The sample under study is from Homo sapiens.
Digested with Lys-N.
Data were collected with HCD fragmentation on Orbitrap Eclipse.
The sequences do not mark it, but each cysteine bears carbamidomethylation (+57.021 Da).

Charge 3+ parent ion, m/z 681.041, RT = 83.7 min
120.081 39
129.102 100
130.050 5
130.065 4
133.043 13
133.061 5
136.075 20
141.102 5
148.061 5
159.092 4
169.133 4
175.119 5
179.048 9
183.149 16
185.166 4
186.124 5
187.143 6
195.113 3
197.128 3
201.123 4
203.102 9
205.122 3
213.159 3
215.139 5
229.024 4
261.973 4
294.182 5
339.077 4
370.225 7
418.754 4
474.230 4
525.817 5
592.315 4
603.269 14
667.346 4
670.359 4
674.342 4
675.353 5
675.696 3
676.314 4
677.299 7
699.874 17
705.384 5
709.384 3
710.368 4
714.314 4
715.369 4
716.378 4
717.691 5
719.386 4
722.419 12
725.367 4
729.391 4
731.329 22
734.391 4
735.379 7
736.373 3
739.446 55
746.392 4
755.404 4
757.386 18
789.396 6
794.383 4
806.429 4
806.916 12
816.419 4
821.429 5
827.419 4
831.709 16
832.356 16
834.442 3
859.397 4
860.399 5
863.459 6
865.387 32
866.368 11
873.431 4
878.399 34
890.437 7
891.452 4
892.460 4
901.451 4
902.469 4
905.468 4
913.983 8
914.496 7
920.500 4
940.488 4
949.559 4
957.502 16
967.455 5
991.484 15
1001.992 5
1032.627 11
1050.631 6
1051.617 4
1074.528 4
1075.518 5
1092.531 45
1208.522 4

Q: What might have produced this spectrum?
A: {"KLVINGNPITIFQERDPS": "99%"}

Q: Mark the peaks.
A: imm(F) = 120.08; y2 = 203.10; b7^2+ = 370.23; b8^2+ = 418.75; y4 = 474.23; b10^2+ = 525.82; y5 = 603.27; b7-NH3 = 722.42; y6 = 731.33; b7 = 739.45; y14^2+ = 794.38; y7-H2O = 860.40; y7 = 878.40; y16-H2O^2+ = 891.45; y8 = 991.48; b10-H2O = 1032.63; b10 = 1050.63; y9-H2O = 1074.53; y9-NH3 = 1075.52; y9 = 1092.53

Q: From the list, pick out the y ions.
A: y2, y4, y5, y6, y7, y8, y9 and y14.